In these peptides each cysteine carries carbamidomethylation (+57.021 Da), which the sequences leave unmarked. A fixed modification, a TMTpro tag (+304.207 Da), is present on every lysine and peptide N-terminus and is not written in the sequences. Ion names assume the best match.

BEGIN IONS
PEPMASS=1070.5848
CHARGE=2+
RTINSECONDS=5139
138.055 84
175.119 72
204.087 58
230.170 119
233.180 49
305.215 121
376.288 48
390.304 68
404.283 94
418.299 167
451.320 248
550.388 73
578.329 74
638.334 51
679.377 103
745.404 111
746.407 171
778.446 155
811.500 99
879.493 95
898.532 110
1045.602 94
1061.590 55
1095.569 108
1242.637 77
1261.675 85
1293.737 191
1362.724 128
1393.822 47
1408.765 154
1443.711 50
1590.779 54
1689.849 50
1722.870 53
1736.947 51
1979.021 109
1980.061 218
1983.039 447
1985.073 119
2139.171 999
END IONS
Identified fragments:
451.320 y1+ +K
550.388 y2+ +V
811.500 y5+ +GGF
898.532 y6+ +S
1045.602 y7+ +F
1261.675 y9+ +SE
1362.724 y10+ +T
1722.870 y13+ +CTV
418.299 b1+ +I
578.329 b2+ +C
679.377 b3+ +T
778.446 b4+ +V
879.493 b5+ +T
1095.569 b7+ +SE
1242.637 b8+ +F
1443.711 b11+ +SGG
1590.779 b12+ +F
1689.849 b13+ +V
390.304 a1+
305.215 intact tag
Possible identities:
* ICTVTSEFSGGFVK (99%)
Modified residues: only the fixed ones; Mass error: +0.9 ppm; Cleavages seen: 11 of 13; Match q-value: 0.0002; Protein match: NACHT and WD repeat domain containing 2 (Nwd2, A0A0G2JZT1); Position in protein: 1145-1158; Protein's organism: Rattus norvegicus

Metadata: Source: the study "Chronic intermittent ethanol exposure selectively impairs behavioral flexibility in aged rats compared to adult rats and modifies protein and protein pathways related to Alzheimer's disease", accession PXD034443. Sample origin: Rattus norvegicus. The sample: material: hippocampus; time: young adult (8 weeks old at start); tmt mix: ethanol gavage and water gavage rats; fraction: 11. The protein sample was treated with trypsin for digestion. The experiment used Q Exactive HF as its mass spectrometer.